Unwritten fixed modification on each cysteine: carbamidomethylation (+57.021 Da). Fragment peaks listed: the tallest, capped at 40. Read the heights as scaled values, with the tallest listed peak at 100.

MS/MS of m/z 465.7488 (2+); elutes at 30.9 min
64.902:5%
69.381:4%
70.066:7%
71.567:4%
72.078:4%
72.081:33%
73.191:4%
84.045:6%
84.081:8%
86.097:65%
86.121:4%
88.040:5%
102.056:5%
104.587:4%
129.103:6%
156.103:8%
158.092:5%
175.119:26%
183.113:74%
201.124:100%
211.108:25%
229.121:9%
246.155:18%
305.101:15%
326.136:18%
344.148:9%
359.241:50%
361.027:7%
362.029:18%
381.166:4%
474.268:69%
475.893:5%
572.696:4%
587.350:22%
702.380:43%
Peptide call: EVDLDLAR (0.99)
Chemical formula: C39H67N11O15 | Precursor mass error: +1.3 ppm | Matched intensity: 73% | Bonds covered: 6 of 7 | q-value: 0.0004 | Protein match: Alanine--tRNA ligase (ALA1, A0A8S8ZG11) | Position in protein: 808-815 | Protein's organism: Sordaria macrospora | Neutral mass: 929.483 Da | Stretches of unproven order: E1-V2
Explained peaks: 72.081 -> immonium V, 84.045 -> immonium E-H2O, 86.097 -> immonium L/I, 88.040 -> immonium D, 102.056 -> a1, 158.092 -> y1-NH3, 175.119 -> y1, 201.124 -> a2, 211.108 -> b2-H2O, 229.121 -> b2, 246.155 -> y2, 326.136 -> b3-H2O, 344.148 -> b3, 359.241 -> y3, 474.268 -> y4, 587.350 -> y5, 702.380 -> y6

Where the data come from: Organism: Sordaria macrospora. The sample: genotype: wild type; medium: SWG medium. Digestion was done with trypsin. For these measurements the instrument was Q Exactive HF and fragmentation was done by HCD.